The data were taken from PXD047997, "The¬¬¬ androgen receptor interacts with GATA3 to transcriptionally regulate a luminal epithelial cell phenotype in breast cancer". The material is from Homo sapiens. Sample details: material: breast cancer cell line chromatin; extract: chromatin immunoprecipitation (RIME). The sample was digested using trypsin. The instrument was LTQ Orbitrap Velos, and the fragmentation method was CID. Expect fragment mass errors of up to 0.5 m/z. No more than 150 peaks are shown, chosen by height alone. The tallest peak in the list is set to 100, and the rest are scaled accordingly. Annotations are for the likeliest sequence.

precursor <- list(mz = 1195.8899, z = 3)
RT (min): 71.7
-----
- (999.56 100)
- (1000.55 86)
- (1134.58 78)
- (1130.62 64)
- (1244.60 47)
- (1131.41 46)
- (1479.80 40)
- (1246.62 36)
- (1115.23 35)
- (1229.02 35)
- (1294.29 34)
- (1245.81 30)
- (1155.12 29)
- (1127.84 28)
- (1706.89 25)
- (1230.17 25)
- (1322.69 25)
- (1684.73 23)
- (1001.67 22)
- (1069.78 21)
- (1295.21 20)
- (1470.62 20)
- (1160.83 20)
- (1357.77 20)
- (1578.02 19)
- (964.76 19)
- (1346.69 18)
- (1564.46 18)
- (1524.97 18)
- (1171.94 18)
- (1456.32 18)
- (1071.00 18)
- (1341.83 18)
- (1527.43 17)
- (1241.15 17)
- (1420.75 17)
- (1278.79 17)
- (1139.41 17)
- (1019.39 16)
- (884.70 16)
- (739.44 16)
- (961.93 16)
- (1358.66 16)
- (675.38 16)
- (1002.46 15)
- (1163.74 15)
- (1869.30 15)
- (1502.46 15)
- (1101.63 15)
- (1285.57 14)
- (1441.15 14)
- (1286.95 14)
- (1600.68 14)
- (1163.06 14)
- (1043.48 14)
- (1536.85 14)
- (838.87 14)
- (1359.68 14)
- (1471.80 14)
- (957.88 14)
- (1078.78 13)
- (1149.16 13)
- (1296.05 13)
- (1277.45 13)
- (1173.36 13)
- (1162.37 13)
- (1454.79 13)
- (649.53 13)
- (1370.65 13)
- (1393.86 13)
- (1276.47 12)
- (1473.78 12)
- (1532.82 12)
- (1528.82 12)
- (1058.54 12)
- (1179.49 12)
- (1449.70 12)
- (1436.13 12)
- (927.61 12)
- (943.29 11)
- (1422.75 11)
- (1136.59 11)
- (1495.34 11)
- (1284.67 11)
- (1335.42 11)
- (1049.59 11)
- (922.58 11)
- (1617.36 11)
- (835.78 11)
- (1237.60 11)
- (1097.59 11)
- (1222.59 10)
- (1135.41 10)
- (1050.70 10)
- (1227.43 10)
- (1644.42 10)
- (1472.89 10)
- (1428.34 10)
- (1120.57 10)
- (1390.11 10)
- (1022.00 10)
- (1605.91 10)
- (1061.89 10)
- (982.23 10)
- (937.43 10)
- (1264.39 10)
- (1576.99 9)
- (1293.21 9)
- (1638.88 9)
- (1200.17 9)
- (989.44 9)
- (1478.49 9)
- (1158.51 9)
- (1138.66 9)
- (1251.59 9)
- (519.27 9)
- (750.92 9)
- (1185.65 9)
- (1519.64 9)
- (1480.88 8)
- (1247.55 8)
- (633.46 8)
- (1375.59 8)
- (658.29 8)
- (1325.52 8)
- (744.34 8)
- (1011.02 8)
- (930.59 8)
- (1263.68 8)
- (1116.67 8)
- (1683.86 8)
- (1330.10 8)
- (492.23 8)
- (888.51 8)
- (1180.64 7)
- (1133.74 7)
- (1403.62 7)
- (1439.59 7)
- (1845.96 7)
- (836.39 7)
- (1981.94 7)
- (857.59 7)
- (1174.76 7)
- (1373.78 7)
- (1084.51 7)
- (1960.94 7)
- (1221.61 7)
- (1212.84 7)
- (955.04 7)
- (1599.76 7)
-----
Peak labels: y5 = 675.38, y8 = 999.56, y9 = 1130.62, y10 = 1244.60, y11 = 1357.77, y13 = 1599.76, y21++ = 1284.67, y24++ = 1479.80, y25++ = 1536.85, b15++ = 838.87, b18++ = 1058.54, b19++ = 1115.23, b21++ = 1229.02, b22++ = 1294.29, b25++ = 1456.32, b27++ = 1578.02, b7-NH3 = 739.44, y11 isotope = 1358.66
Possible identities: {"ADAQQNKFN[Deamidated]KDQQ[Deamidated]SAFYEILNMPNLNEEQR": "35%", "ADAQQNKFN[Deamidated]KDQ[Deamidated]QSAFYEILNMPNLNEEQR": "20%", "ADAQQN[Deamidated]KFN[Deamidated]KDQQSAFYEILNMPNLNEEQR": "10%", "ADAQQN[Deamidated]KFNKDQQ[Deamidated]SAFYEILNMPNLNEEQR": "10%"}
Same sequence; the site is what is uncertain.
Observed mass: 3584.648 Da